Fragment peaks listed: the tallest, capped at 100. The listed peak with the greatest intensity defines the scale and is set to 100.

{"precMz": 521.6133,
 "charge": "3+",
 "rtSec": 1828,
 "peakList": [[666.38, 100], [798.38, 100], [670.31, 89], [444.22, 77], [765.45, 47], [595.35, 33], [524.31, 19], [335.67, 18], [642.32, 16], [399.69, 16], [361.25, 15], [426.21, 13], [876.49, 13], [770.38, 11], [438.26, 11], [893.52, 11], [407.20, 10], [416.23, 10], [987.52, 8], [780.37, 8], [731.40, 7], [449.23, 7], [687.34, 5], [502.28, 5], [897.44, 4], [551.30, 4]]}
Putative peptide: DRATPEQVAAYTLK, very strong, 99%
Mods: none
Elemental formula: C68H111N19O23
Monoisotopic mass: 1561.8100 Da
Mass error: +5.1 ppm
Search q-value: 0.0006
Measured neutral mass: 1561.818 Da
Fragment matches:
m/z 335.67: b6++
m/z 361.25: y3
m/z 399.69: b7++
m/z 416.23: a4
m/z 426.21: b4-H2O
m/z 438.26: y8-H2O++
m/z 444.22: b4
m/z 449.23: b8++
m/z 524.31: y4
m/z 551.30: y10-H2O++
m/z 595.35: y5
m/z 642.32: a6
m/z 666.38: y6
m/z 670.31: b6
m/z 765.45: y7
m/z 770.38: a7
m/z 780.37: b7-H2O
m/z 798.38: b7
m/z 876.49: y8-NH3
m/z 893.52: y8
m/z 897.44: b8

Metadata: This sample is of Arabidopsis thaliana origin. Thylakoids pelleted from leaf homogenate; plastoglobules released by sonication and floated on sucrose, lyophilized; SDS-PAGE, lanes cut into 7 or 9 slices, in-gel trypsin digestion; label-free nano-LC-MS/MS on Q Exactive. Sample details: strain: Col-0; time: 2.5 weeks growth; medium: soil, 16 hour photoperiod. Protein digestion was performed with trypsin. Acquired on Q Exactive.